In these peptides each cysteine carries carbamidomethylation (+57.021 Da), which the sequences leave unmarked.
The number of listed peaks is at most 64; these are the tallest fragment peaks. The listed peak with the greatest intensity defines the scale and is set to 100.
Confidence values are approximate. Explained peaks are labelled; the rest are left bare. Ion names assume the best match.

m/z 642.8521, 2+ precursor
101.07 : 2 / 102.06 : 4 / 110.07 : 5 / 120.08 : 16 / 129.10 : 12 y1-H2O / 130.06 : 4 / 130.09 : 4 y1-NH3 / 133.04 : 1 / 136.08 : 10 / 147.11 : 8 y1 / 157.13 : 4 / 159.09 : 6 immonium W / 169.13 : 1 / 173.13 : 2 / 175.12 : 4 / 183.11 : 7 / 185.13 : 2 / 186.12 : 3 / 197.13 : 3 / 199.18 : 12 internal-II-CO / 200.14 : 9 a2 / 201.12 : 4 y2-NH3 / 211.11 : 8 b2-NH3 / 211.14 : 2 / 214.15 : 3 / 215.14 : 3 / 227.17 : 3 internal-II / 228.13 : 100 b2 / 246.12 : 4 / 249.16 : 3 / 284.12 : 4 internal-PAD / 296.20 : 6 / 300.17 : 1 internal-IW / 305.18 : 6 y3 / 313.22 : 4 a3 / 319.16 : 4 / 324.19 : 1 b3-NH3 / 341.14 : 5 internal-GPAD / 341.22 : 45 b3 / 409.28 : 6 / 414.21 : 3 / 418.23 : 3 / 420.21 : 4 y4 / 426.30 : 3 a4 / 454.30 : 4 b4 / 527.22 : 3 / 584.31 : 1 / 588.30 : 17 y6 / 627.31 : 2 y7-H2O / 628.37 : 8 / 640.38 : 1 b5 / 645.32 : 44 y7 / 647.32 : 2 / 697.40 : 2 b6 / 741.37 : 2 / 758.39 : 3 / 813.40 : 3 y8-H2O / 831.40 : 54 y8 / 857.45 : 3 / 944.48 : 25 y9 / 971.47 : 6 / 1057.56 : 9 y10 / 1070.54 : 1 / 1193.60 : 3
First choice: LNIIWGPADSAK (confidence 99%)
Chemical formula: C59H93N15O17
Theoretical neutral mass: 1283.6874 Da
Error: +1.8 ppm
Intensity explained: 75%
Backbone bonds with an ion: 8 of 11
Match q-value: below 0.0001
Neutral mass: 1283.690 Da

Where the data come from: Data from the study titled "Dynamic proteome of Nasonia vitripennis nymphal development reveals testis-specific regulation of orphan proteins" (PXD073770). Taxonomy: Nasonia vitripennis. The digest was prepared with trypsin. Recorded on Q Exactive HF.